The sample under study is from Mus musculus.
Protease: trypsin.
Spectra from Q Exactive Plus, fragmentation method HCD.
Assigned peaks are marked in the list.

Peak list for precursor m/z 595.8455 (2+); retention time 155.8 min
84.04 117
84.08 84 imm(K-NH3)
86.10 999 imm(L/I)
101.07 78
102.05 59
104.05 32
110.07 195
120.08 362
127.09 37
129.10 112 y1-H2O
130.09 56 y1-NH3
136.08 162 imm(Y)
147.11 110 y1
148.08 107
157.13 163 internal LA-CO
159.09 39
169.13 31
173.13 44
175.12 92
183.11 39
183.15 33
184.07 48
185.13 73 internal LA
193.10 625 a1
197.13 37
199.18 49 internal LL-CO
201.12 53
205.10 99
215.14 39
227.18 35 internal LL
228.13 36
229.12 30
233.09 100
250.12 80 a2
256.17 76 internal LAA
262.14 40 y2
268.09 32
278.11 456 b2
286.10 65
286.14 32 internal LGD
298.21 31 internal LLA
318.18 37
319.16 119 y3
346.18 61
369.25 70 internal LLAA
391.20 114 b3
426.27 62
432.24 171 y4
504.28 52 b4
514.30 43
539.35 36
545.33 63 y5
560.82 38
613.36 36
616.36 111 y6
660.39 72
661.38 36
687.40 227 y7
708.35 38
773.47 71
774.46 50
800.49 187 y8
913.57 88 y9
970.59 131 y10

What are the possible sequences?
1. (cam)-YGLLAAILGDK (prob. 85%)
2. anything else (prob. 15%)

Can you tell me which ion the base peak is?
The ion imm(L/I) gives the peak at m/z 86.10; it corresponds to the immonium ion of leucine or isoleucine.

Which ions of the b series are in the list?
b2, b3 and b4.

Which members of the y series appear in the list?
y1, y2, y3, y4, y5, y6, y7, y8, y9 and y10.

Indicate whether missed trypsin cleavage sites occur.
No missed sites.